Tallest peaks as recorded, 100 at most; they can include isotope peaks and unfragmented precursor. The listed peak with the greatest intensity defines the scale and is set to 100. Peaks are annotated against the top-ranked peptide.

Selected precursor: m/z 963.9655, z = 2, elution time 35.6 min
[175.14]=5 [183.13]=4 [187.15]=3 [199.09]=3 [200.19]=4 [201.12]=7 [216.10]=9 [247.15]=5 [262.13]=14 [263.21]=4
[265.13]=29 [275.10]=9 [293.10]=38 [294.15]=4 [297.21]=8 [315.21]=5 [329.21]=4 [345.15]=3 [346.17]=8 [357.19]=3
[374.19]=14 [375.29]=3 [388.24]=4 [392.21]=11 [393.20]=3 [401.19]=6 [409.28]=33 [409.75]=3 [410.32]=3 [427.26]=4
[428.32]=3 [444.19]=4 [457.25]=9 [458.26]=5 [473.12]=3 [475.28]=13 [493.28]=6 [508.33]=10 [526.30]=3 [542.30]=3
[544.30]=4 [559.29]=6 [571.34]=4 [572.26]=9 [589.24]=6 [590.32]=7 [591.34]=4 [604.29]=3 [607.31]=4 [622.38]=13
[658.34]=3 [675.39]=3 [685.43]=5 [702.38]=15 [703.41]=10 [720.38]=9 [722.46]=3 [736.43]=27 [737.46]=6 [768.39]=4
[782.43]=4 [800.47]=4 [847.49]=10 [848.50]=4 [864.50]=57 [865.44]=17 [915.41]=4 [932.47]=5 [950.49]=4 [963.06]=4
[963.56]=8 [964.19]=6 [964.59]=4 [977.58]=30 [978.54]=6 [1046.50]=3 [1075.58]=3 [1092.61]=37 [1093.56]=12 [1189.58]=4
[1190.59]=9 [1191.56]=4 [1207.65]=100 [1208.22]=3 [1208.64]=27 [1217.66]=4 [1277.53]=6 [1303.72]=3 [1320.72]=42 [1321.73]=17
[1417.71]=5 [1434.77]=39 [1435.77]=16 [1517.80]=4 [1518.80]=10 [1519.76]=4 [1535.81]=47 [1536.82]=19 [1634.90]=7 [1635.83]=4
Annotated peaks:
m/z 175.14: y1 +R
m/z 262.13: y2 +S
m/z 409.28: y3 +F
m/z 508.33: y4 +V
m/z 622.38: y5 +N
m/z 736.43: y6 +N
m/z 864.50: y7 +Q
m/z 977.58: y8 +I
m/z 1092.61: y9 +D
m/z 1207.65: y10 +D
m/z 1320.72: y11 +L
m/z 1434.77: y12 +N
m/z 1535.81: y13 +T
m/z 768.39: y13²⁺
m/z 1634.90: y14 +V
m/z 293.10: b2 +EY
m/z 392.21: b3 +V
m/z 493.28: b4 +T
m/z 607.31: b5 +N
m/z 720.38: b6 +L
m/z 950.49: b8 +DD
m/z 1191.56: b10 +IQ
m/z 1518.80: b13 +NNV
m/z 847.49: y7-NH3
m/z 1075.58: y9-NH3
m/z 1189.58: y10-H2O
m/z 1190.59: y10-NH3
m/z 1303.72: y11-NH3
m/z 1417.71: y12-NH3
m/z 1517.80: y13-H2O
m/z 275.10: b2-H2O
m/z 374.19: b3-H2O
m/z 475.28: b4-H2O
m/z 589.24: b5-H2O
m/z 590.32: b5-NH3
m/z 702.38: b6-H2O
m/z 932.47: b8-H2O
m/z 1046.50: b9-NH3
m/z 265.13: a2
m/z 375.29: b3-H2O 13C
m/z 393.20: b3 13C
m/z 737.46: y6 13C
m/z 848.50: y7-NH3 13C
m/z 865.44: y7 13C
m/z 978.54: y8 13C
m/z 1093.56: y9 13C
m/z 1321.73: y11 13C
m/z 1435.77: y12 13C
m/z 1519.76: b13 13C
m/z 1536.82: y13 13C
m/z 1635.83: y14 13C
Candidate peptides:
1. EYVTNLDDIQNNVFSR, confident, 99%
PTMs: none | Chemical formula: C83H127N23O30 | Error: +2.3 ppm | Cleavages seen: 14 of 15 | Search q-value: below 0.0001 | Protein match: SMC domain protein (Nmar_1245, A9A1G2) | Location: 521-536 | Protein's organism: Nitrosopumilus maritimus | Order not shown by the fragments: E1-Y2

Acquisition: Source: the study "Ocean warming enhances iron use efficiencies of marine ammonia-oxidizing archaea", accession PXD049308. Species sampled: Nitrosopumilus maritimus SCM1. Recorded for this sample: strain: SCM1; material: whole cells; medium: trace metal clean medium with 1 mM ammonia. Proteins were digested with trypsin. Analysis was carried out on Orbitrap Fusion. MS2 resolution: low (0.5 m/z tolerance).